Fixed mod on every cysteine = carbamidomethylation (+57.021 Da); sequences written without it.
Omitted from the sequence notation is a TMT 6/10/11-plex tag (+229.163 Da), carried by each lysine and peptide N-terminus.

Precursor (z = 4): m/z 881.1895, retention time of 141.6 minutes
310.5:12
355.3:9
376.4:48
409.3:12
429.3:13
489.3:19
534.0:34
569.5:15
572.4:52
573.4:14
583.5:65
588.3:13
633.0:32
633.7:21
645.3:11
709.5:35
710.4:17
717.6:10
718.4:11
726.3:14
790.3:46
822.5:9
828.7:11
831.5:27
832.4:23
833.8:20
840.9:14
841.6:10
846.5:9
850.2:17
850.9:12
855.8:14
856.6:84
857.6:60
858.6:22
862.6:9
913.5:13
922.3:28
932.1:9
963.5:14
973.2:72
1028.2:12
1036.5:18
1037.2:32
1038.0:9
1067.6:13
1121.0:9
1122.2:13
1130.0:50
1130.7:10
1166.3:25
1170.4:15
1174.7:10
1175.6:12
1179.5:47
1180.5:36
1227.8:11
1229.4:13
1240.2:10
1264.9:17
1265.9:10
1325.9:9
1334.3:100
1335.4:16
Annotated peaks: [(355.3, "b4 2+"), (376.4, "y3"), (489.3, "y4"), (534.0, "b7 2+ or y9 2+"), (572.4, "b3"), (573.4, "b3 13C"), (583.5, "b8 2+"), (588.3, "y5"), (633.0, "b9 2+"), (709.5, "b4"), (710.4, "b4 13C"), (790.3, "b11 2+"), (840.9, "b12 2+ or y15-H2O 2+"), (850.2, "y15 2+"), (856.6, "b5"), (922.3, "y17 2+"), (932.1, "b15-H2O 2+"), (963.5, "y18-H2O 2+"), (1036.5, "y19 2+"), (1130.0, "y20 2+"), (1179.5, "y21 2+"), (1264.9, "b9"), (1265.9, "b9 13C")]
Proposed peptides:
  LNDHFPLVVWQTGSGTQTNMNVNEVISNR with a sodium ion in place of a proton (+21.982 Da); the site is not settled - 90%

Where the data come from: The sample was taken from Mus musculus. The sample: strain: Diversity Outbred; material: heart; mixed in run: 10 mice of ages 6, 12 and 18 months, both sexes. Proteins were digested with trypsin. Mass spectrometer: Orbitrap Fusion. Fragmentation method: CID. Low-resolution MS/MS; allow 0.5 m/z on fragment masses.